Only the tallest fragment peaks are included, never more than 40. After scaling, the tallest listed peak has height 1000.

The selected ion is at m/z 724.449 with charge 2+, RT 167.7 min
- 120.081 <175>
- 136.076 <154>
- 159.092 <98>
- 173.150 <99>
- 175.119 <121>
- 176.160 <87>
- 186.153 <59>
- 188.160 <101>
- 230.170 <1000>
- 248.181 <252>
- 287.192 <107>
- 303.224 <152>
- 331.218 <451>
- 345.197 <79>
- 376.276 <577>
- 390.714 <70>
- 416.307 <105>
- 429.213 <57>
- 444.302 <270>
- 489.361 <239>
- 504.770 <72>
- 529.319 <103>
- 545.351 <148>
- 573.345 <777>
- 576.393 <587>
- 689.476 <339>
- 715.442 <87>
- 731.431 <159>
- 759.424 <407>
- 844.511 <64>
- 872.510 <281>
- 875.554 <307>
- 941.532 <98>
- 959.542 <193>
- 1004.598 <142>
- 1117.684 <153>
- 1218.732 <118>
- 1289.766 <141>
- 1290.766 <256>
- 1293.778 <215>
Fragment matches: {"159.092": "Imm-W", "230.170": "cleaved tag", "303.224": "a1", "331.218": "b1", "376.276": "y1", "416.307": "a2", "429.213": "LEW internal", "444.302": "b2", "489.361": "y2", "545.351": "a3", "573.345": "b3", "576.393": "y3", "689.476": "y4", "715.442": "p-18(2+)", "731.431": "a4", "759.424": "b4", "844.511": "a5", "872.510": "b5", "875.554": "y5", "941.532": "b6-18", "959.542": "b6", "1004.598": "y6", "1117.684": "y7"}
Ranking: {"(+229.16)-TLEWLSLK(+229.16)": "firm, 99%"}
Calculated monoisotopic mass: 1446.8852 Da
Explained intensity: 75%
Protein's organism: Homo sapiens
Neutral mass: 1446.883 Da
Order taken from the database: none

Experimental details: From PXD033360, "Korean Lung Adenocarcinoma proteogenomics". Biological source: Homo sapiens. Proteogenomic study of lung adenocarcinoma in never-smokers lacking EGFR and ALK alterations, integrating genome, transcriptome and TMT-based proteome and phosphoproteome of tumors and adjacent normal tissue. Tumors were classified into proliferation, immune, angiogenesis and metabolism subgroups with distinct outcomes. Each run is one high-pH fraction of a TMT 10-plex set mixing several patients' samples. Sample details: material: lung tissue; clinical group: never-smoker lung adenocarcinoma without EGFR or ALK alteration; extract: tryptic peptides, high-pH reversed-phase fraction, global proteome; fraction: 24. Protein cleavage by trypsin. Precursors were fragmented using HCD; instrument: Q Exactive.